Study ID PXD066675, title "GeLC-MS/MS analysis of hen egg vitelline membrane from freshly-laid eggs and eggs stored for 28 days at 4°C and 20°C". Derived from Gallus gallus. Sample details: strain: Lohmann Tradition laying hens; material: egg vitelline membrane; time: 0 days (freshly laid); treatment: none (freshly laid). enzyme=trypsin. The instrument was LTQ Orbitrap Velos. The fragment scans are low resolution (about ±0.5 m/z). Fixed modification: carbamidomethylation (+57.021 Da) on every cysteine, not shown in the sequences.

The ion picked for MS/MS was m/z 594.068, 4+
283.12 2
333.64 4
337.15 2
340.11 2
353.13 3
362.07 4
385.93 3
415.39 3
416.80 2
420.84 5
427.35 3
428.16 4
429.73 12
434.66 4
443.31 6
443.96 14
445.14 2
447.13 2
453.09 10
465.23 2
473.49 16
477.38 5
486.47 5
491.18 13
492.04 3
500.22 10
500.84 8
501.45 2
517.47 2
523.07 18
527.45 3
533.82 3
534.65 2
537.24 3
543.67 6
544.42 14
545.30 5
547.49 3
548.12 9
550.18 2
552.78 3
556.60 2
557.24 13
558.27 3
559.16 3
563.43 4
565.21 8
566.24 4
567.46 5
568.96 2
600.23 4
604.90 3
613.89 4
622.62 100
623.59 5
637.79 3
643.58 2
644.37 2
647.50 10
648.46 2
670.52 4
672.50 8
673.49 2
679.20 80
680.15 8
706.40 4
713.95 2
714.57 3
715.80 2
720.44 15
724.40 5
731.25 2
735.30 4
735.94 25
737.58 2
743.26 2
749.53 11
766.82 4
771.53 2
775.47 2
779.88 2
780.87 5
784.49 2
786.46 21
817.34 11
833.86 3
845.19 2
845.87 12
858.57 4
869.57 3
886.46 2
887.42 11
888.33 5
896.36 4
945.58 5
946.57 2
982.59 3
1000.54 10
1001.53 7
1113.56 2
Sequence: QSTEHTGYLLAQVSSVKQQIR (confidence 99%)
Modified residues: none
Calculated mass: 2372.2448 Da
Bonds covered: 12 of 20
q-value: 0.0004
Stretches of unproven order: Q1-S2, T3-T6, A11-Q12, Q18-R21
Fragment annotation: y(7)++ = 429.73, y(12)+++ or b(8)++ = 453.09, y(8)++ = 473.49, y(9)++ = 523.07, y(4) = 544.42, y(4) iso1 = 545.30, b(10)-NH3++ or b(10)-H2O++ = 557.24, b(5)-H2O = 565.21, y(11)++ = 622.62, y(5) = 672.50, y(5) iso1 = 673.49, y(12)++ = 679.20, y(19)+++ = 720.44, y(13)++ = 735.94, b(14)-H2O++ or y(20)+++ = 749.53, y(6) = 771.53, y(14)++ = 817.34, y(15)++ = 845.87, y(7) = 858.57, y(8) = 945.58, y(8) iso1 = 946.57, b(9)-NH3 = 1000.54, b(9)-NH3 iso1 = 1001.53